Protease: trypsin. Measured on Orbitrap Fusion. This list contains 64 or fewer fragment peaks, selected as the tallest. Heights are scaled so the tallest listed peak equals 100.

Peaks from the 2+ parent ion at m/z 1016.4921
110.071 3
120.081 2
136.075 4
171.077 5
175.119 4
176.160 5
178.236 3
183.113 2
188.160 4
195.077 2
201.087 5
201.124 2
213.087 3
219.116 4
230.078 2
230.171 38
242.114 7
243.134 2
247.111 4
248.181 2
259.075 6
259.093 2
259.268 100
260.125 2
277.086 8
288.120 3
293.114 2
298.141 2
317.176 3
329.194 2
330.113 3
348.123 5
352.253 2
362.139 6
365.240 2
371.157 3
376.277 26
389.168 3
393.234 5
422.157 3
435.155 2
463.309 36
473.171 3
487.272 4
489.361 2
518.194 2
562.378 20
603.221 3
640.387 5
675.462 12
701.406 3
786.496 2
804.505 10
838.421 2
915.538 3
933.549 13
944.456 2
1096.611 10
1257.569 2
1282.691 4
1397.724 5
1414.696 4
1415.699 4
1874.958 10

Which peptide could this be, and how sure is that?
TSAEM(ox)VDWYEELVSK(tmt), probability 99%

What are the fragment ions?
376.277 [y1], 463.309 [y2], 562.378 [y3], 675.462 [y4], 804.505 [y5], 933.549 [y6], 1096.611 [y7], 1282.691 [y8], 1397.724 [y9], 260.125 [b3], 389.168 [b4], 786.496 [y5-H2O], 915.538 [y6-H2O], 171.077 [b2-H2O], 242.114 [b3-H2O], 371.157 [b4-H2O], 518.194 [b5-H2O], 288.120 [int. SAE], 330.113 [int. AEM(ox)-H2O], 348.123 [int. AEM(ox)], 362.139 [int. M(ox)VD], 422.157 [int. YEE], 435.155 [int. SAEM(ox)], 136.075 [imm(Y)], 230.171 [tag ion]

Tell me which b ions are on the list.
b3 and b4.

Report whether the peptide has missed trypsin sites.
None.

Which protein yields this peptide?
Enolase (eno, P37869), residues 266 to 280.